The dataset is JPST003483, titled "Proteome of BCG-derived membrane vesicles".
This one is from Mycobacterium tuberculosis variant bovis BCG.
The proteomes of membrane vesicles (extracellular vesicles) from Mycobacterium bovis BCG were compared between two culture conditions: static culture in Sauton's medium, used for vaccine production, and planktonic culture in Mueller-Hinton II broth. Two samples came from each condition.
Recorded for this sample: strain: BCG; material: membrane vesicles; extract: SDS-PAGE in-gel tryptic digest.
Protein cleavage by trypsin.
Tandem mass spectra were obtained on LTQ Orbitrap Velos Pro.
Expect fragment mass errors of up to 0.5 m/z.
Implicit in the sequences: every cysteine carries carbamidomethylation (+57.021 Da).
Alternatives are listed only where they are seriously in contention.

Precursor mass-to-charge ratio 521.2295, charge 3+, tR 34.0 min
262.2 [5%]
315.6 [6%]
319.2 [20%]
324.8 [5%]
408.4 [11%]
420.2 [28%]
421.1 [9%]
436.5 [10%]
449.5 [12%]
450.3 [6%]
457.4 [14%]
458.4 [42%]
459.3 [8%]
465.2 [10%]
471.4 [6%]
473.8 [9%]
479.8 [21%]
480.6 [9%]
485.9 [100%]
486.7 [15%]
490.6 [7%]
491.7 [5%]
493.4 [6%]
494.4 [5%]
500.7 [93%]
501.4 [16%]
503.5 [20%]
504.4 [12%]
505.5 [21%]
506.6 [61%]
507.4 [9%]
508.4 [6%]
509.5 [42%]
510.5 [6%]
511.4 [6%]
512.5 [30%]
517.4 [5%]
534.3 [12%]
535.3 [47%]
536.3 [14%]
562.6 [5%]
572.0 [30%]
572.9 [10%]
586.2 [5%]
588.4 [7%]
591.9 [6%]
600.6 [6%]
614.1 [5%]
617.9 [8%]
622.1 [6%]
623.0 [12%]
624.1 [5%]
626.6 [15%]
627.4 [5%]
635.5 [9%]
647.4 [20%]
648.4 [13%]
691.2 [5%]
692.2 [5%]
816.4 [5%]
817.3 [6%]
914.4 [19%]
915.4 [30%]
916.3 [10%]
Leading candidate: YEQILDVIDTGSR and an iron(III) ion in place of three protons (+52.911 Da), position not fixed by the fragments [highly likely, 90%]
Precursor neutral mass: 1560.667 Da
Ions assigned: y2+ (262.2), y3+ (319.2), y6++ (324.8), b6++ (408.4), y4+ (420.2), y8++ (458.4), b4+ (534.3), y5+ (535.3), y5+ iso1 (536.3), b9++ (572.0), y11++ (635.5), b5+ (647.4), b7+ (914.4), y8+ (915.4), y8+ iso1 (916.3)